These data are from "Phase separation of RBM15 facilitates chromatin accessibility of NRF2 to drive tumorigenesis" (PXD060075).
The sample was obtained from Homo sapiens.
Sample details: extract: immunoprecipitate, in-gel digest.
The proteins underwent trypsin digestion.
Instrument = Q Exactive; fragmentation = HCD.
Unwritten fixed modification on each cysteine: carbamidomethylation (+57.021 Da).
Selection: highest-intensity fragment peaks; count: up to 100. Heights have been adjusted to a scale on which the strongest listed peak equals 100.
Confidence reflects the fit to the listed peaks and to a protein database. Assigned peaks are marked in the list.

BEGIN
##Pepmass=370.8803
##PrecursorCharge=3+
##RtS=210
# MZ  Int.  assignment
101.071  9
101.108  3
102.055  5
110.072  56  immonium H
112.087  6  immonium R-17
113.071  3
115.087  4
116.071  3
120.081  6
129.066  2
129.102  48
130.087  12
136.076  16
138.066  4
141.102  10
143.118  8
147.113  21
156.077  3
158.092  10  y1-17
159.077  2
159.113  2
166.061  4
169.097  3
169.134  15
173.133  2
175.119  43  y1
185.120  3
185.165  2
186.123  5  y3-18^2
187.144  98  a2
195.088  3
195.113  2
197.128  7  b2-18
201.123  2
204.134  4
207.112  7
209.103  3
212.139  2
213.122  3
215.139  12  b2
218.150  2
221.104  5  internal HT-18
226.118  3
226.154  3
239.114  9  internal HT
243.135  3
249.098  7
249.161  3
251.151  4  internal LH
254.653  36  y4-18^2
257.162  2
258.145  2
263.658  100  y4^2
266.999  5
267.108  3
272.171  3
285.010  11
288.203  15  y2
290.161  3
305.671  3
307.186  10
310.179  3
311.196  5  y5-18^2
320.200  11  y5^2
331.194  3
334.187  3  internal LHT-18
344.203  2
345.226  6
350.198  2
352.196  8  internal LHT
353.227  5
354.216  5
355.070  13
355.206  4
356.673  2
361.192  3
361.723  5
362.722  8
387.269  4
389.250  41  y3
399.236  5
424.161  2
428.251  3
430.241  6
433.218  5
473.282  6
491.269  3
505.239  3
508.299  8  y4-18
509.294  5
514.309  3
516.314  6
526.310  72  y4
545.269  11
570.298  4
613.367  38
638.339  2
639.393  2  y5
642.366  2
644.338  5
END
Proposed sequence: TLADALHTLR
Assignment confidence: 99%
Chemical formula: C48H83N15O15 | Calculated monoisotopic mass: 1109.6193 Da | Mass error: -0.2 ppm | Matched intensity: 55% | Precursor neutral mass: 1109.619 Da